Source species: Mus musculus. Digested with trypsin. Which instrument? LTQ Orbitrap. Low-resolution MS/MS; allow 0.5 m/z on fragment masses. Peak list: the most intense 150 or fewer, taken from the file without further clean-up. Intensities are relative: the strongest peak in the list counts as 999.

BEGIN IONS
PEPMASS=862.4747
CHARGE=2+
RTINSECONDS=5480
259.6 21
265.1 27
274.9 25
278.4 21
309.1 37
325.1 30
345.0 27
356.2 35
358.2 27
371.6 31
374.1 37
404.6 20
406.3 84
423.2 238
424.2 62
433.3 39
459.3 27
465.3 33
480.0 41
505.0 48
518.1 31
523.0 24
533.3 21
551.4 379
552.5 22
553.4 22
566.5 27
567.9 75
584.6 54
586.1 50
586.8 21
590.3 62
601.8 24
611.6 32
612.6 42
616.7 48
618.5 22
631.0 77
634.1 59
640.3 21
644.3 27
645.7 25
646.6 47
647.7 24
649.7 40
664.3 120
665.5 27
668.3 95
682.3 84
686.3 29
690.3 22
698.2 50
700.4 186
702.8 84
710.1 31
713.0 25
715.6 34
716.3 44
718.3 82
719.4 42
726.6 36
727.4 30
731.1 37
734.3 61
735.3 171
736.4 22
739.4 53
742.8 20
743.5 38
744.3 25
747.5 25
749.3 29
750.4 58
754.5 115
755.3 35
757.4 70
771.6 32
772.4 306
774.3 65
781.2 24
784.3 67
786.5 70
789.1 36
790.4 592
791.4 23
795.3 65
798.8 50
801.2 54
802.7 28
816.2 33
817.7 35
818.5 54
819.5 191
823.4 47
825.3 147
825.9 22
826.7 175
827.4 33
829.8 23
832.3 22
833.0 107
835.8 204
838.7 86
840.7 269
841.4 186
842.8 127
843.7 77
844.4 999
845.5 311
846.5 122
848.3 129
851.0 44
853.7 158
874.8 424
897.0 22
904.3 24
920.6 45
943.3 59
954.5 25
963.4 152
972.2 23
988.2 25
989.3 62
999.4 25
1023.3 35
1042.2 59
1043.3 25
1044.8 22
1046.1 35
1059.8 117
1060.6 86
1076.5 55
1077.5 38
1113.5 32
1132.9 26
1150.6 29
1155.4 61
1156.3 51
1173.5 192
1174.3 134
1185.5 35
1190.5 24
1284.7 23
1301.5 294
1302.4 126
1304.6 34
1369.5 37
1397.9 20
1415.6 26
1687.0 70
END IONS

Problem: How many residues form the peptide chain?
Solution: Residue count: 15.

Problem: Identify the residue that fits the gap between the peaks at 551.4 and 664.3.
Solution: Gap 112.9: leucine or isoleucine (L/I), residue mass 113.1.

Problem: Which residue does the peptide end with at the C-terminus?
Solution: R (arginine).

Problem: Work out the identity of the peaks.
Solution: 309.1 = y_2, 423.2 = y_3, 424.2 = y_3 isotope, 518.1 = b_5-NH3, 551.4 = y_4, 552.5 = y_4 isotope, 664.3 = y_5, 718.3 = y_6-NH3, 719.4 = y_6-NH3 isotope, 735.3 = y_6, 736.4 = y_6 isotope, 963.4 = y_8, 1076.5 = y_9, 1077.5 = y_9 isotope, 1173.5 = b_11, 1174.3 = b_11 isotope, 1284.7 = b_12-NH3, 1301.5 = b_12, 1302.4 = b_12 isotope, 1415.6 = b_13

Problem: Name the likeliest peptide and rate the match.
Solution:
1. GVTYNIIVEALQNQR[Label:13C(6)], probability 0.99

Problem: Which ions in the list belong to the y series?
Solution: y2, y3, y4, y5, y6, y8 and y9.

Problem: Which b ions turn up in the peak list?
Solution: b11, b12 and b13.

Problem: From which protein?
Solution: Fibronectin (Fn1, P11276), residues 2255 to 2269.